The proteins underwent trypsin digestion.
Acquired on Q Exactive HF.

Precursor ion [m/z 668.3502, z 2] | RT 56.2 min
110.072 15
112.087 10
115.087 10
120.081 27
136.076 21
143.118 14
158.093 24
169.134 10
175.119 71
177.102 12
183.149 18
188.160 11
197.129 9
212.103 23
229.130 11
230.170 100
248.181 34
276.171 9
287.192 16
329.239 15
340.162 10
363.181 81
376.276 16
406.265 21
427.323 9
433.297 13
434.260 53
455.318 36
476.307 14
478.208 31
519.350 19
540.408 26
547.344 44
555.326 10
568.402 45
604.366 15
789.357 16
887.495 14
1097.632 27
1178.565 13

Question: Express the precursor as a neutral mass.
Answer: In daltons, 1334.686, from (m/z − 1.00728) × 2.

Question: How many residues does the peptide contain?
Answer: 10 residues in total.

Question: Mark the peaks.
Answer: imm. R-NH3 112.087; imm. F 120.081; y1-NH3 158.093; internal PV-CO 169.134; y1 175.119; internal PV 197.129; tag ion 230.170; b1 287.192; y3 363.181; a2 406.265; b2 434.260; y4 478.208; a3 519.350; b3 547.344; y7 789.357

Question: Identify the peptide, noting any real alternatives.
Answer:
1) [TMT6plex]-GFIPVDDGMR, probability 99%